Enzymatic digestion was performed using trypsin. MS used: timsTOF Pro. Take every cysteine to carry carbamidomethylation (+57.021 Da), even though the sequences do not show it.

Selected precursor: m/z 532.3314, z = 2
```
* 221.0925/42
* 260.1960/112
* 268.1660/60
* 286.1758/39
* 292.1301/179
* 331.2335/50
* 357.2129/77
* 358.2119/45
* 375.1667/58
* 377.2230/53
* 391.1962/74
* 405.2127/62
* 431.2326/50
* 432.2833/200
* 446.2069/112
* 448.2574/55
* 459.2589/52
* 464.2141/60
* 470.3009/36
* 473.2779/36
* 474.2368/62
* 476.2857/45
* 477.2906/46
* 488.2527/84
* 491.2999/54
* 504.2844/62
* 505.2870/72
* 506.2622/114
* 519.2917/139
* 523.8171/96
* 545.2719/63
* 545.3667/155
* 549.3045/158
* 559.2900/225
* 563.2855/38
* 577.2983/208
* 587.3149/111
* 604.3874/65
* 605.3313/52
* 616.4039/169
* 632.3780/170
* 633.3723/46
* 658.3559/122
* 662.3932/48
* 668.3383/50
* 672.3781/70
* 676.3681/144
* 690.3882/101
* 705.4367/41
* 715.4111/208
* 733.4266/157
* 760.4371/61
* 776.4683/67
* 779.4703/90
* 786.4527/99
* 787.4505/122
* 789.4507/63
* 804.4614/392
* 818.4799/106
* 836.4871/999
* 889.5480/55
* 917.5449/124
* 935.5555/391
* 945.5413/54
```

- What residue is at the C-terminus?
  It is lysine (K).

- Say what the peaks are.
    260.1960 y2 +IK
  331.2335 y3 +A
  432.2833 y4 +T
  545.3667 y5 +L
  616.4039 y6 +A
  779.4703 y7 +Y
  836.4871 y8 +G
  935.5555 y9 +V
  448.2574 b4
  519.2917 b5 +A
  632.3780 b6 +L
  733.4266 b7 +T
  804.4614 b8 +A
  917.5449 b9 +I
  818.4799 y8-18
  268.1660 b3-17
  431.2326 b4-17
  715.4111 b7-18
  358.2119 b7-18^2
  786.4527 b8-18
  491.2999 a5
  776.4683 a8
  889.5480 a9
  523.8171 precursor-17^2
  221.0925 internal GY
  286.1758 internal ALT
  292.1301 internal GYA
  357.2129 internal ALTA
  391.1962 internal VGYA
  405.2127 internal GYAL

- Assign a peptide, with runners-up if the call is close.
  KVGYALTAIK [0.99]

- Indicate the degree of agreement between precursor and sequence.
  The theoretical value, m/z 532.3291, yields a relative error of +4.2 ppm.

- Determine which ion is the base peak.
  The peak at m/z 836.4871 belongs to y8, i.e. the last 8 residues (GYALTAIK), charge 1+.